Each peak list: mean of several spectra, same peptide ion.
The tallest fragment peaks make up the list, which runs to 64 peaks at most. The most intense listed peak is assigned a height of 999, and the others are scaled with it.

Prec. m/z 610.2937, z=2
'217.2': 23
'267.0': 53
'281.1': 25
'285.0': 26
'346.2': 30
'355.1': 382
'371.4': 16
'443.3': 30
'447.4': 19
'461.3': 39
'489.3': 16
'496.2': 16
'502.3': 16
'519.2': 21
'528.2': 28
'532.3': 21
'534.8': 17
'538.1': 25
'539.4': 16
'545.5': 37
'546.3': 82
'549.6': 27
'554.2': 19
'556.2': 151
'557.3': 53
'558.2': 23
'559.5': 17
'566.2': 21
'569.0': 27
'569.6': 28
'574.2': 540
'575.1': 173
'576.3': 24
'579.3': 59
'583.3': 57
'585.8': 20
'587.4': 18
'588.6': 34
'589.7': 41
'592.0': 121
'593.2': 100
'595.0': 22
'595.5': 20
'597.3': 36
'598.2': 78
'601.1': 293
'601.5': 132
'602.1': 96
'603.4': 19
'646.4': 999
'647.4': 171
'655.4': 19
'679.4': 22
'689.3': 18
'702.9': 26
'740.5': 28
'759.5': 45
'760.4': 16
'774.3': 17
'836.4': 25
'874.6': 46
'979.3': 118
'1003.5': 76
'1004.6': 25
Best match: SEEDIPSSVTR - 0.99
Modified residues: none
Molecular formula: C49H82N14O22
Theoretical neutral mass: 1218.5728 Da
Bonds covered: 4 of 10
From protein: DNA polymerase alpha-associated DNA helicase A (hcs1, O94247)
Protein's organism: Schizosaccharomyces pombe
Fragment annotation:
217.2 → b2
346.2 → b3
443.3 → b4-H2O
461.3 → b4
532.3 → y5-NH3
546.3 → a5
556.2 → b5-H2O
557.3 → b5-H2O iso1
574.2 → b5
575.1 → b5 iso1
601.1 → precursor-H2O 2+
646.4 → y6
647.4 → y6 iso1
740.5 → b7-H2O
759.5 → y7
760.4 → y7 iso1
874.6 → y8
1003.5 → y9
1004.6 → y9 iso1

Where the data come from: This one is from Schizosaccharomyces pombe. Precursor fragmentation: CID. Fragment tolerance: 0.5 m/z.